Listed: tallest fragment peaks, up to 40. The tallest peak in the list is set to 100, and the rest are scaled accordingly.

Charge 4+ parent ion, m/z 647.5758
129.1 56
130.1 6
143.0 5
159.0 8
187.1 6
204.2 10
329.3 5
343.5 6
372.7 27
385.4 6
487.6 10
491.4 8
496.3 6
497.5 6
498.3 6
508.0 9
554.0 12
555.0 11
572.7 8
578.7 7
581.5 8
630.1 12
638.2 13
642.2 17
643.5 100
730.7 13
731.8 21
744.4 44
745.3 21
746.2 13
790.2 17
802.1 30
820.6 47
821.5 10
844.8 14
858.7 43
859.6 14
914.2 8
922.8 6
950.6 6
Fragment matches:
ion	m/z
y2 +GK	204.2
y15++	790.2
y23+++	820.6
b14++	802.1
y1-H2O	129.1
y2-NH3	187.1
b7++ or y8++	372.7
y16+++ or b15+++	572.7
y8 or b7	744.4
y16++ or b15++	858.7
First choice: KDVDKGTQHSDMFLLKPAEGGEGK, probability 90%
Molecular formula: C111H179N31O38S; Calculated mass: 2586.2748 Da; Precursor error: -0.3 ppm; Bonds covered: 4 of 23; Measured neutral mass: 2586.274 Da; Residues whose order the peaks leave open: D2-H9, S10-L14, L15-E22, G23-K24

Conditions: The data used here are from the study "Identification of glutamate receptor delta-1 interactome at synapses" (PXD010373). The sample is from Mus musculus. Sample conditions: strain: Swiss; material: brain synaptic membrane fraction; time: postnatal day 15; extract: immunoprecipitation, on-bead tryptic digest. Protease: trypsin. Run on Orbitrap Fusion Lumos, fragmented with HCD. MS2 resolution: low (0.5 m/z tolerance).